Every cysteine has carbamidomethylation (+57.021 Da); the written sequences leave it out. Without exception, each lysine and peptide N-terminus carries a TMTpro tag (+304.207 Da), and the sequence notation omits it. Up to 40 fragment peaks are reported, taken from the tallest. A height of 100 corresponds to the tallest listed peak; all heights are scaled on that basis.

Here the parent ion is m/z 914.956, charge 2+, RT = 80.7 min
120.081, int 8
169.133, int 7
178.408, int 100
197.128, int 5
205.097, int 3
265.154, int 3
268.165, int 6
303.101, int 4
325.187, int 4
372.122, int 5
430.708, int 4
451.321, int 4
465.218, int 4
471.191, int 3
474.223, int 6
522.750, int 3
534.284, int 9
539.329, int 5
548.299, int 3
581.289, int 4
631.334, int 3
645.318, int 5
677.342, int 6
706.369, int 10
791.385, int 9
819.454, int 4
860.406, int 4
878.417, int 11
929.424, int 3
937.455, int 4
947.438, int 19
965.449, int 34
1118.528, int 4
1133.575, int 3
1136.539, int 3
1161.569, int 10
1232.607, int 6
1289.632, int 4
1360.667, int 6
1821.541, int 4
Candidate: ENENSSPVAGAFGVF
Probability correct: 99%
Mods: only the fixed ones
Elemental formula: C75[13C]7H122N18[15N]2O27
Theoretical neutral mass: 1827.8964 Da
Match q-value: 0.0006
Taxon: Homo sapiens
Measured neutral mass: 1827.897 Da
Peptide ends: one end was not made by the enzyme
Assigned peaks:
mz,ion
265.15,y2
548.30,b2
677.34,b3
791.39,b4
878.42,b5
965.45,b6
1161.57,b8
1232.61,b9
1289.63,b10
1360.67,b11
860.41,b5-H2O
947.44,b6-H2O
937.46,a6
1133.58,a8
268.17,int PVA
325.19,int PVAG
120.08,F immonium

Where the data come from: Sampled organism(s): Homo sapiens. The study asks whether O-acetyl-ADP-ribose, a byproduct of sirtuin deacetylation, and related metabolites bind proteins. HCT116 cell lysates were treated with water or each metabolite, heated over a temperature gradient, and the soluble proteome was quantified in one TMTpro multiplex using a proteome integral solubility (PISA) assay. The runs are basic reversed-phase fractions of that single multiplex. Recorded for this sample: strain: HCT116; material: cell lysate; extract: soluble fraction after 48-58 °C heat gradient; multiplexed treatments: water control, O-acetyl-ADP-ribose, ADP-ribose, nicotinamide, NAD, AMP (1 mM each). The protease used was trypsin. The mass spectrometer used was Orbitrap Fusion Lumos, with HCD as the fragmentation method.